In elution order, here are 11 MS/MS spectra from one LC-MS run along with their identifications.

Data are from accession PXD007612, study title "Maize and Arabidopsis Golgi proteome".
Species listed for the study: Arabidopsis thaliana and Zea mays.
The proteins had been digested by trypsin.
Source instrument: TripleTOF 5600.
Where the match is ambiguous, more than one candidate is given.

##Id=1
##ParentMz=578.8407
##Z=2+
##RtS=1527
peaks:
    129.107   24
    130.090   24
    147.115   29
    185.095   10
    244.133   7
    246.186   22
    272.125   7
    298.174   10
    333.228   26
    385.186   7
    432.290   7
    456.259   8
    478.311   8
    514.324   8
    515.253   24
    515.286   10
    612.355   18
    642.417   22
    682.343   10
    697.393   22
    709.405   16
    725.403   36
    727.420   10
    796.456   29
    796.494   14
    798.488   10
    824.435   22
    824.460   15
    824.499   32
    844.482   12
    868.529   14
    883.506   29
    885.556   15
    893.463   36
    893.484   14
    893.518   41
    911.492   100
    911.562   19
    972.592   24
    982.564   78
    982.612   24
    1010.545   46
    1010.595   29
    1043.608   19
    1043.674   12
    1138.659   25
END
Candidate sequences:
1. (+42.01)-AASSRPLVSVK (confidence 99%)
Mass error: +4.9 ppm | Bonds covered: 9 of 10 | Order not shown by the fragments: P6-L7
Interpreted peaks: y1-NH3 (130.09); y1 (147.12); b2 (185.10); a3 (244.13); y2 (246.19); b3 (272.13); y4 (432.29); b9²⁺ (456.26); b5 (515.25); y6 (642.42); a7 (697.39); b7 (725.40); y7 (798.49); b8 (824.46); y8-NH3 (868.53); a9 (883.51); y8 (885.56); b9-H2O (893.48); b9 (911.49); y9 (972.59); a10 (982.56); b10 (1010.55); y10 (1043.61)

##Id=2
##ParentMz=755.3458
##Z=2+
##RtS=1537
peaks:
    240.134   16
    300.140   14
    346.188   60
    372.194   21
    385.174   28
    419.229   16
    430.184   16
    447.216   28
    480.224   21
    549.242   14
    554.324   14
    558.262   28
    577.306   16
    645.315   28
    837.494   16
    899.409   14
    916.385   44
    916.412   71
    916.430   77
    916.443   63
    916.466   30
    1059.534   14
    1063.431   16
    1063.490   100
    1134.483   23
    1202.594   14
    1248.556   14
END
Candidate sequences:
1. FNNAFPSSSPDGNR (confidence 99%)
Mass error: +8.4 ppm | Bonds covered: 7 of 13 | Order not shown by the fragments: F1-N2, P6-S8, P10-D11, G12-R14
Interpreted peaks: y3 (346.19); b4-NH3 (430.18); b4 (447.22); y5 (558.26); y6 (645.32); y9-NH3 (899.41); y9 (916.41); y10 (1063.49); y11 (1134.48); y12 (1248.56)

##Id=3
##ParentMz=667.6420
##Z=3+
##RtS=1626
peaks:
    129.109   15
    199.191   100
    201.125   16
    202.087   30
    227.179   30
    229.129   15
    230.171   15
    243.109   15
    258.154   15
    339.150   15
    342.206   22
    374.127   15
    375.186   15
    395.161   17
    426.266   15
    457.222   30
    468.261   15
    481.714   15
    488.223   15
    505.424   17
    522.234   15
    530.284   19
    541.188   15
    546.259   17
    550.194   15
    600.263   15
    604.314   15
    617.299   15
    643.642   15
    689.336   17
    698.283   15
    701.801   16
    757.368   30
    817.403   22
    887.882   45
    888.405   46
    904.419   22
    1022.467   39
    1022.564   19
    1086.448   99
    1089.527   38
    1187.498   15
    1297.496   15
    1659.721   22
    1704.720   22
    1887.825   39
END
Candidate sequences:
1. ILDGSNSDIGANSYHM(+15.99)YK (confidence 90%)
Mass error: +4.8 ppm | Bonds covered: 7 of 17 | Order not shown by the fragments: G4-D8, G10-S13, Y14-H15, M16-K18
Interpreted peaks: b2 (227.18); internal-GAN (243.11); b3 (342.21); y3 (457.22); b5-H2O (468.26); y4-CH4SO (530.28); y10²⁺ (600.26); y5 (757.37); y16²⁺ (887.88); y9-CH4SO (1022.47); y9 (1086.45); y15 (1659.72); y17 (1887.83)

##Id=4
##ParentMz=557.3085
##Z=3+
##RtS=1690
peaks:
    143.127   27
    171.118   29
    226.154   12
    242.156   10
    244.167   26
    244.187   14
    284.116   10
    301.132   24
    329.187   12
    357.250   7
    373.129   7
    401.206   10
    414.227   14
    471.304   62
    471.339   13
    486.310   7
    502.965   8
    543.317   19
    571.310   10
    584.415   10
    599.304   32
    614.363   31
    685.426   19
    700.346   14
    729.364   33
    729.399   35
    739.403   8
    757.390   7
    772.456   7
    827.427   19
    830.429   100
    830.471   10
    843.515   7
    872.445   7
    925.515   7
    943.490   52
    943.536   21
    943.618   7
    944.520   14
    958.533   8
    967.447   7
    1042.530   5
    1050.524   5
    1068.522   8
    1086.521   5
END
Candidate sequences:
1. YHIGQIDASTIPAKR (confidence 99%)
Mass error: +5.3 ppm | Bonds covered: 9 of 14 | Order not shown by the fragments: Y1-H2, G4-Q5, P12-R15
Interpreted peaks: b2 (301.13); b3 (414.23); y4 (471.30); a5 (571.31); b5 (599.30); y6 (685.43); b14-H2O²⁺ (739.40); y7 (772.46); b7 (827.43); y8 (843.52); y9 (958.53); b9-H2O (967.45); b10-H2O (1068.52); b10 (1086.52)

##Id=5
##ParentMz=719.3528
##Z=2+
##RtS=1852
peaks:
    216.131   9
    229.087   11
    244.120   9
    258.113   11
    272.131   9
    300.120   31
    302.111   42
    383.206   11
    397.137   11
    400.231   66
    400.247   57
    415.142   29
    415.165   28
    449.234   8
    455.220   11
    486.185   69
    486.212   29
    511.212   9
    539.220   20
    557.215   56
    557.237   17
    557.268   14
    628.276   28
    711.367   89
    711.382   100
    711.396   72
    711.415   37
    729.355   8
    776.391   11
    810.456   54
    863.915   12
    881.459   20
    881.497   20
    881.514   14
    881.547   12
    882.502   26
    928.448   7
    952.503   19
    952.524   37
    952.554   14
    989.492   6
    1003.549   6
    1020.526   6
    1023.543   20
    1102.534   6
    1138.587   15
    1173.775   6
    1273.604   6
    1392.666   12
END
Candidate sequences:
1. (+42.01)-ADADAAAVPVDGPAR (confidence 99%)
Mass error: +1.0 ppm | Bonds covered: 8 of 14 | Order not shown by the fragments: A1-D2, P9-D11, G12-R15
Interpreted peaks: b2 (229.09); internal-ADA (258.11); a3 (272.13); b3 (300.12); y4-NH3 (383.21); b4-H2O (397.14); y4 (400.23); b4 (415.14); b5 (486.19); b6-H2O (539.22); b6 (557.22); b7 (628.28); y7 (711.38); y8 (810.46); y9 (881.50); y10 (952.52); y11 (1023.54); y12 (1138.59)

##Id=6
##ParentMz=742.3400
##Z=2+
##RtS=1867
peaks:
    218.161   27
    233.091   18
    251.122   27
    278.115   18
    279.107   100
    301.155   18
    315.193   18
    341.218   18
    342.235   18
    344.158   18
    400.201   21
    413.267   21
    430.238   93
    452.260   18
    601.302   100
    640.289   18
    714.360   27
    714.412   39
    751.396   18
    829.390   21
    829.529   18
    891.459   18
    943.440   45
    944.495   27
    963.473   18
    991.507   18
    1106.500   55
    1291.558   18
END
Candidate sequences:
1. YDVYNDLGNPDAK (confidence 99%)
Mass error: +1.9 ppm | Bonds covered: 7 of 12 | Order not shown by the fragments: Y1-D2, G8-N9, P10-K13
Interpreted peaks: internal-YN (278.12); b2 (279.11); y6²⁺ (301.16); y4 (430.24); y6 (601.30); y7 (714.36); y8 (829.39); y9 (943.44); y10 (1106.50)

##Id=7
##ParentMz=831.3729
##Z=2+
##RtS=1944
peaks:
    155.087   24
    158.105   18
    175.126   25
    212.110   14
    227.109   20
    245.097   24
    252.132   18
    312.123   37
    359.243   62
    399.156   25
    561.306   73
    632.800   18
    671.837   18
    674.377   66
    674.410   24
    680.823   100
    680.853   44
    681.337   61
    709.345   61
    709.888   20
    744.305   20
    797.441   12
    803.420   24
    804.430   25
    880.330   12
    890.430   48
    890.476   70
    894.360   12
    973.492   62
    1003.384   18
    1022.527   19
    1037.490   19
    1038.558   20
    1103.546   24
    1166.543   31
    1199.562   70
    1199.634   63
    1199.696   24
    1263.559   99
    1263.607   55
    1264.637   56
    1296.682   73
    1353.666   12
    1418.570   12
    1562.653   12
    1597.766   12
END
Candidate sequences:
1. DEGPPEM(+15.99)SEISDAIR (confidence 99%)
Mass error: +3.7 ppm | Bonds covered: 11 of 14 | Order not shown by the fragments: D1-E2, S11-D12, A13-I14
Interpreted peaks: y1 (175.13); internal-GPP (252.13); y3 (359.24); b4 (399.16); y5 (561.31); y12-H2O²⁺ (671.84); y6 (674.38); y12²⁺ (680.82); y13²⁺ (709.35); y7 (803.42); y7 M+1 (804.43); y8 (890.48); y9-CH4SO (973.49); y9 (1037.49); y10 (1166.54); y11 (1263.61); y13-CH4SO (1353.67)

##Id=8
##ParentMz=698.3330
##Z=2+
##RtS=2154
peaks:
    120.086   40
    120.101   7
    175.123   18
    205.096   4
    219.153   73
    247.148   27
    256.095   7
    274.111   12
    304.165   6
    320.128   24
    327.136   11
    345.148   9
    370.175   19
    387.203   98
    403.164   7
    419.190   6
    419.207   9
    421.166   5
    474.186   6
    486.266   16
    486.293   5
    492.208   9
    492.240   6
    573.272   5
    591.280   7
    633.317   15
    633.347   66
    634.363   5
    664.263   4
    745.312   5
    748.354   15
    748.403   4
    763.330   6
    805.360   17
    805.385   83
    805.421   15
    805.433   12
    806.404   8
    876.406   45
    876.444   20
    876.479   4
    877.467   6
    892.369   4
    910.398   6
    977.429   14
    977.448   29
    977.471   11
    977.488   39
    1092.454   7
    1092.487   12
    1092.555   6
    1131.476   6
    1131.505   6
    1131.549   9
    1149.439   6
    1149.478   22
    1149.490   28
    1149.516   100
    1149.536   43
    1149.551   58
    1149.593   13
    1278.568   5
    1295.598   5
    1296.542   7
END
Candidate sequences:
1. VFGDTAGDFVPDR (confidence 99%)
Mass error: +3.4 ppm | Bonds covered: 11 of 12 | Order not shown by the fragments: P11-D12
Interpreted peaks: y1 (175.12); internal-FG (205.10); a2 (219.15); b2 (247.15); b3 (304.17); internal-FGD (320.13); y3-NH3 (370.18); y3 (387.20); b4 (419.19); internal-FGDT (421.17); y4 (486.27); b6-H2O (573.27); b6 (591.28); y5 (633.35); b8-H2O (745.31); y6 (748.35); b8 (763.33); y7 (805.39); y8 (876.41); b9-H2O (892.37); b9 (910.40); y9 (977.47); y10 (1092.49); y11-H2O (1131.51); y11 (1149.52); y12-H2O (1278.57); y12 (1296.54)

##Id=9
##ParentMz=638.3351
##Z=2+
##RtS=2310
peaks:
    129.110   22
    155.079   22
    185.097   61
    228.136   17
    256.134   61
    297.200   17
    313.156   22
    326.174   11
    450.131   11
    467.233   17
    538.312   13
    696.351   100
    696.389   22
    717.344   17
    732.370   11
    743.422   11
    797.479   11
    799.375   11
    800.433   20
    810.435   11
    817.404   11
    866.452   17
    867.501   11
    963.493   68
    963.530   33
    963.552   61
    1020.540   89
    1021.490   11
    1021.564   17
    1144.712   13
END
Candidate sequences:
1. (+42.01)-AAAGPGLYSEIGK (confidence 99%)
Mass error: +3.9 ppm | Bonds covered: 6 of 12 | Order not shown by the fragments: A1-A2, Y8-K13
Interpreted peaks: b2 (185.10); a3 (228.14); b3 (256.13); b4 (313.16); b6 (467.23); y6 (696.35); y8 (866.45); y9 (963.53); y10 (1020.54)

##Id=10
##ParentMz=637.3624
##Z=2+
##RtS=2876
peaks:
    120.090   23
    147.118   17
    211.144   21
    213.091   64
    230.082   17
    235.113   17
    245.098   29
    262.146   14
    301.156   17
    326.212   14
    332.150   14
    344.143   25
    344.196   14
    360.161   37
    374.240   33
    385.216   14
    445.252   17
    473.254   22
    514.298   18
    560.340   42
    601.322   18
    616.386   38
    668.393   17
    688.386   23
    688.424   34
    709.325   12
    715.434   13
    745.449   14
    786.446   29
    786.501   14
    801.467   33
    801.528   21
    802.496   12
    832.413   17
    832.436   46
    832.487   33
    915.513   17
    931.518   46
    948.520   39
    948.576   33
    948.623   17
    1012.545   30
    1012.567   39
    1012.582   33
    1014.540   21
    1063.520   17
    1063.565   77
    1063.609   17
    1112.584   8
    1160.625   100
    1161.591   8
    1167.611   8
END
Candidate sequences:
1. LPDFLQSVNLK (confidence 99%)
Mass error: +1.9 ppm | Bonds covered: 9 of 10 | Order not shown by the fragments: S7-V8
Interpreted peaks: y1 (147.12); b2 (211.14); internal-SVN (301.16); internal-PDF (360.16); y3 (374.24); b4 (473.25); y5 (560.34); y6 (688.39); y7 (801.47); y8-NH3 (931.52); y8 (948.58); b9 (1014.54); y9 (1063.57); y10 (1160.63)

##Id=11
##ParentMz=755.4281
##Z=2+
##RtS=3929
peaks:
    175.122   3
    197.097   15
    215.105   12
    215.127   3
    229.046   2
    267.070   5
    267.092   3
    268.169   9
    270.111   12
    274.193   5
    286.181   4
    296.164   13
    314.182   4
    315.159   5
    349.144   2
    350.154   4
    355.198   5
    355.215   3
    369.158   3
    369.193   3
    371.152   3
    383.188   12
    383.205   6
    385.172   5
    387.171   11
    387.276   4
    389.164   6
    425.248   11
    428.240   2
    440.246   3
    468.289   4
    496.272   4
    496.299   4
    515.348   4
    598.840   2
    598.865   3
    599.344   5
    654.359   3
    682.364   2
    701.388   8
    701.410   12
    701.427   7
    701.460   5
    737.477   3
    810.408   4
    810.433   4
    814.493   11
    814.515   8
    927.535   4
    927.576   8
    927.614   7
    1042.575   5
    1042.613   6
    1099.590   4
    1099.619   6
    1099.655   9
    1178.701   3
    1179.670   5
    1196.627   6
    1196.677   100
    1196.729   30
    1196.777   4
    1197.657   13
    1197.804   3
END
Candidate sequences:
1. (+42.01)-ATVPGDLIWQIVR (confidence 99%)
Mass error: +4.3 ppm | Bonds covered: 11 of 12 | Order not shown by the fragments: A1-T2
Interpreted peaks: y1 (175.12); b2-H2O (197.10); b2 (215.11); internal-PGD (270.11); y2 (274.19); a3 (286.18); b3-H2O (296.16); b3 (314.18); internal-TVPG (355.20); y3 (387.28); y4 (515.35); y10²⁺ (598.84); internal-PGDLIW (682.36); y5 (701.41); y6 (814.49); y7 (927.58); y8 (1042.61); y9 (1099.62); y10-H2O (1178.70); y10-NH3 (1179.67); y10 (1196.68)